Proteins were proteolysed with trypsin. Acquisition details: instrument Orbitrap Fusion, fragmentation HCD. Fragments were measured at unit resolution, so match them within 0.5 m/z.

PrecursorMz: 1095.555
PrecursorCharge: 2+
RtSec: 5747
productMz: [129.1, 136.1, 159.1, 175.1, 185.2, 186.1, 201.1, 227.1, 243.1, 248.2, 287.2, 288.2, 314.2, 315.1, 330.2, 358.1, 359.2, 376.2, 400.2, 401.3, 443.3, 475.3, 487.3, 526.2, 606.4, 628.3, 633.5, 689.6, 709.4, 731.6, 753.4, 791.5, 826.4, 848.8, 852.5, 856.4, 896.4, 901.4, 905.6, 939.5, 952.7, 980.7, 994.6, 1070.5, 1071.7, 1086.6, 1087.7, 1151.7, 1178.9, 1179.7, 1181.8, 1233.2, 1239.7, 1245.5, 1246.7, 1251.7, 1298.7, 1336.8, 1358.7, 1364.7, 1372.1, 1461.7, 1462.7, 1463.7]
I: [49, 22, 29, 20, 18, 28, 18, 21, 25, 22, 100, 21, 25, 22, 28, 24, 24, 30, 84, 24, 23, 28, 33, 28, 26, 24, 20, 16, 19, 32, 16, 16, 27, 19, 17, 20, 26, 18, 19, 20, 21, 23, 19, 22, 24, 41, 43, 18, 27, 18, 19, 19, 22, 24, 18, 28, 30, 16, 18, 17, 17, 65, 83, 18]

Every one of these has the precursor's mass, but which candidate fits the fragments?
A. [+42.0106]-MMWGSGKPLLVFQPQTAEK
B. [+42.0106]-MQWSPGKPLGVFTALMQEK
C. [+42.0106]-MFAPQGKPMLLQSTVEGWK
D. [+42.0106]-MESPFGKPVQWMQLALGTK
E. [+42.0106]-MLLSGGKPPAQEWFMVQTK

Best fit: E
The number of matched b and y ions is 0 for A, 2 for B, 2 for C, 5 for D and 18 for E.

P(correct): 0.99
Labelled peaks:
| m/z | ion |
|---|---|
| 129.1 | y1-18 |
| 159.1 | immonium W |
| 248.2 | y2 |
| 287.2 | b2 |
| 376.2 | y3 |
| 400.2 | b3 |
| 401.3 | b3 isotope |
| 475.3 | y4 |
| 487.3 | b4 |
| 526.2 | b5-18 |
| 606.4 | y5 |
| 731.6 | y12^2 |
| 753.4 | y6 |
| 826.4 | b8 |
| 852.5 | y15^2 |
| 905.6 | b9-18 |
| 939.5 | y7 |
| 952.7 | y17^2 |
| 994.6 | b10 |
| 1086.6 | precursor-18^2 |
| 1251.7 | b12 |
| 1364.7 | y11 |
| 1461.7 | y12 |